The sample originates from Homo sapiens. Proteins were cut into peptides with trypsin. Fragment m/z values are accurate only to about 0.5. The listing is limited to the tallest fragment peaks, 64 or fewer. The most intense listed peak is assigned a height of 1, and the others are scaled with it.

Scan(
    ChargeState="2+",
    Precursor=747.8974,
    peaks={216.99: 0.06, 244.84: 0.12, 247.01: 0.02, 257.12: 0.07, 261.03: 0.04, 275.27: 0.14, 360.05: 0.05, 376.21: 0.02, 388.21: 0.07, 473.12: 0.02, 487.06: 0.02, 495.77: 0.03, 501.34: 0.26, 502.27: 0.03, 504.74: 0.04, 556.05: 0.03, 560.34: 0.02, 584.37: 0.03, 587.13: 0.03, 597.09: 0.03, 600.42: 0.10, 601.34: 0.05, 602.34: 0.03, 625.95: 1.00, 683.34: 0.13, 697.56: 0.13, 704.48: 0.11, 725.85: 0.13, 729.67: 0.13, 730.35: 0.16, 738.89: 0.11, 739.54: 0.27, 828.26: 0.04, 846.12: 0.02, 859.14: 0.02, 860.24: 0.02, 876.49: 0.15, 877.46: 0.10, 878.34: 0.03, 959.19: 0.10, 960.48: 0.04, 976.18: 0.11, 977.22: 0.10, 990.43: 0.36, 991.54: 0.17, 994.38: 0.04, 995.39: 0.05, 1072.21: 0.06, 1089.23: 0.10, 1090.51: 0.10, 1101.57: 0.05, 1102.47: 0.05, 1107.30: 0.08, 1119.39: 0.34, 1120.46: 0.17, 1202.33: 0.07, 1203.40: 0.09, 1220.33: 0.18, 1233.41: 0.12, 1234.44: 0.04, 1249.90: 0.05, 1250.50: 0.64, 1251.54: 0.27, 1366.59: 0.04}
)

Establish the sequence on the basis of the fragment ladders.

Precursor record: m/z 747.8974 | charge 2+ | neutral mass 1493.780 Da.

Reading from the C-terminal end, the y series starts at water plus a proton (19.018):
y2 275.27: +256.25 = tentatively K/Q + K/Q
y3 388.21: +112.94 = L/I
y4 501.34: +113.13 = L/I
y5 600.42: +99.08 = V
y7 876.49: +276.07 = a gap that fits E + F, or E + M(+15.99), or L/I + Y (order open)
y8 990.43: +113.94 = N
y9 1119.39: +128.96 = E
y10 1250.50: +131.11 = M
MH+ minus the last y ion: 244.29 = a gap that fits D + E, or F + P, or L/I + M, or M(+15.99) + P (order open)

b ions, from the N-terminus, starting at a proton (1.007):
b2 244.84: +243.83 = a gap that fits D + E, or F + P, or L/I + M, or M(+15.99) + P (order open)
b3 376.21: +131.37 = M
b 994.38: +618.17 = a stretch that the mass alone does not identify
b 1107.30: +112.92 = L/I
b 1220.33: +113.03 = L/I
The whole peptide (MH+ - H2O) lies 256.45 above the last b ion, matching tentatively K/Q + K/Q

From these steps alone: {243.83}MEN{276.07}VLL{256.25}. L stands for leucine or isoleucine, which have the same mass.

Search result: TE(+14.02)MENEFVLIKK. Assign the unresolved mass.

TE(+14.02) weighs 244.106, for the gap of 243.83.
EF weighs 276.111, for the gap of 276.07.
KK weighs 256.190, for the gap of 256.25.
The whole peptide comes to 1493.780 Da, against 1493.780 measured.

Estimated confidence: fairly high
Fragment assignments: y2 = 275.27, y3 = 388.21, y4 = 501.34, y5 = 600.42, y7 = 876.49, y8 = 990.43, y8++ = 495.77, y9 = 1119.39, y9++ = 560.34, y10 = 1250.50, y10++ = 625.95, y11++ = 697.56, b2 = 244.84, b3 = 376.21, b8 = 994.38, b9 = 1107.30, b10 = 1220.33, y2-H2O = 257.12, y6-NH3 = 730.35, y9-H2O = 1101.57, y10-NH3 = 1233.41, b4-H2O = 487.06, b8-H2O = 976.18, b9-H2O = 1089.23, b10-H2O = 1202.33, b10-NH3 = 1203.40, a2 = 216.99, parent-H2O++ = 738.89, parent-NH3++ = 739.54, y4 iso1 = 502.27, y7 iso1 = 877.46, y8 iso1 = 991.54, y9 iso1 = 1120.46, y10-NH3 iso1 = 1234.44, y10 iso1 = 1251.54